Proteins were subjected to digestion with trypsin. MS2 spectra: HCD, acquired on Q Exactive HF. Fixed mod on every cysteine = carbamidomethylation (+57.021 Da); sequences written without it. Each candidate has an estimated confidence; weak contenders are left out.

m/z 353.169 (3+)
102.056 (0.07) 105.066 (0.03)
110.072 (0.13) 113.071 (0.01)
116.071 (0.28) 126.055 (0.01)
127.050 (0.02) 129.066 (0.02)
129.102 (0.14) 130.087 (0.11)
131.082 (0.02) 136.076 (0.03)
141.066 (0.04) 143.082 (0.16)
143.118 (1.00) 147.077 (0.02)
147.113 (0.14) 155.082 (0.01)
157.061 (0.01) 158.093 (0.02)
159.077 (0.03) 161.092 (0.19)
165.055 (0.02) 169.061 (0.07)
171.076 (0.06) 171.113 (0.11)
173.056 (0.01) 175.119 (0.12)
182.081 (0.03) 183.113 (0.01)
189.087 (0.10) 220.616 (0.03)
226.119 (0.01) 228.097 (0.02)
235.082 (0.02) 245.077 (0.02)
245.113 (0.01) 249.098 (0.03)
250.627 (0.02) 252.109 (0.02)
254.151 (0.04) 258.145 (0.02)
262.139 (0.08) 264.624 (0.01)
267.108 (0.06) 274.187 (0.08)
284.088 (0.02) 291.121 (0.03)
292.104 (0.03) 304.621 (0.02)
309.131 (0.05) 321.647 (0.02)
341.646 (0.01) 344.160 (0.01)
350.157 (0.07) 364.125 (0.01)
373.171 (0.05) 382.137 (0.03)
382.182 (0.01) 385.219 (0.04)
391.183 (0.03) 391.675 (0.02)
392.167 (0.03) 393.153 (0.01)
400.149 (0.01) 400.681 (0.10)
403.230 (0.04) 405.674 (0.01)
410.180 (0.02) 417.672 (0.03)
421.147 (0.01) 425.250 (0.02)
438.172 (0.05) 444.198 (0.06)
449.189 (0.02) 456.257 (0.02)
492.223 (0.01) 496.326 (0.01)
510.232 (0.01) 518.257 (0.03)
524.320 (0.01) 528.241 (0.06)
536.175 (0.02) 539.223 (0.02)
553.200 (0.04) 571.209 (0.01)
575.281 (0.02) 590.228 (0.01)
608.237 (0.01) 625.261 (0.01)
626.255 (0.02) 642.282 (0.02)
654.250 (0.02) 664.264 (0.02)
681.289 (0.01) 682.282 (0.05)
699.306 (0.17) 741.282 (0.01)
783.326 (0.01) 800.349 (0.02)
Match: GLSTGNHEDK
Estimated probability: 0.99
Other candidates: none
Modifications: none | Chemical formula: C42H68N14O18 | Monoisotopic mass: 1056.4836 Da | Intensity explained: 66% | Bond coverage: 8 of 9 | Neutral mass: 1056.485 Da
Fragment annotation:
102.056 Imm-E
110.072 Imm-H
129.102 y1-18
130.087 y1-17
131.082 int. TG-28
141.066 int. TG-18
143.118 a2
147.113 y1
159.077 int. TG
161.092 int. ST-28
171.076 int. ST-18
171.113 b2
189.087 int. ST
245.077 int. ED
245.113 y2-17
249.098 int. HE-18
252.109 int. NH
258.145 b3
262.139 y2
264.624 y4^2+
267.108 int. HE
309.131 int. GNH
321.647 y5^2+
341.646 y6-17^2+
350.157 y6^2+
364.125 int. HED-18
373.171 y3-18
382.137 int. HED
391.183 y3
391.675 y7-18^2+
392.167 y7-17^2+
400.681 y7^2+
410.180 int. TGNH
438.172 int. GNHE
444.198 y8^2+
492.223 y9-17^2+
510.232 y4-18
528.241 y4
625.261 y5-17
642.282 y5
681.289 y6-18
682.282 y6-17
699.306 y6
783.326 y7-17
800.349 y7